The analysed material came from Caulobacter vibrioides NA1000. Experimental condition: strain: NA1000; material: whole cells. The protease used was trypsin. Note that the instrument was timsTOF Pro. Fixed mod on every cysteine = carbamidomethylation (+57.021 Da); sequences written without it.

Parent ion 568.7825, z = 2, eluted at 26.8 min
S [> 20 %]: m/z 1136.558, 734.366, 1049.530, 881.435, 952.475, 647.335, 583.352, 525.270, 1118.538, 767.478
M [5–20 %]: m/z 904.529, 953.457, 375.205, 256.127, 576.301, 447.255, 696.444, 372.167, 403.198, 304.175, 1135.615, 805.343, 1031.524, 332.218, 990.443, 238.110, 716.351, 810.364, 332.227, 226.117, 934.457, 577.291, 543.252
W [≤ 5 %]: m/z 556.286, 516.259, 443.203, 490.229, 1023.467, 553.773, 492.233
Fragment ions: 332.227 = y3, 447.255 = y4, 576.301 = y5, 647.335 = y6, 734.366 = y7, 881.435 = y8, 952.475 = y9, 1049.530 = y10, 525.270 = y10²⁺, 256.127 = b3, 403.198 = b4, 490.229 = b5, 805.343 = b8, 990.443 = b10, 716.351 = y7-H2O, 934.457 = y9-H2O, 1031.524 = y10-H2O, 516.259 = y10-H2O²⁺, 543.252 = b6-H2O, 375.205 = a4, 1136.558 = precursor
Potential peptides:
* SPAFSAEDKGK [very high]
Chemical formula: C49H77N13O18; Theoretical neutral mass: 1135.5510 Da; Mass error: -0.4 ppm; Intensity explained: 72%; Protein: ATP synthase subunit delta (atpH, B8H5I3); Position in protein: 54-64; Termini: one end was not made by the enzyme; Stretches of unproven order: K9-G10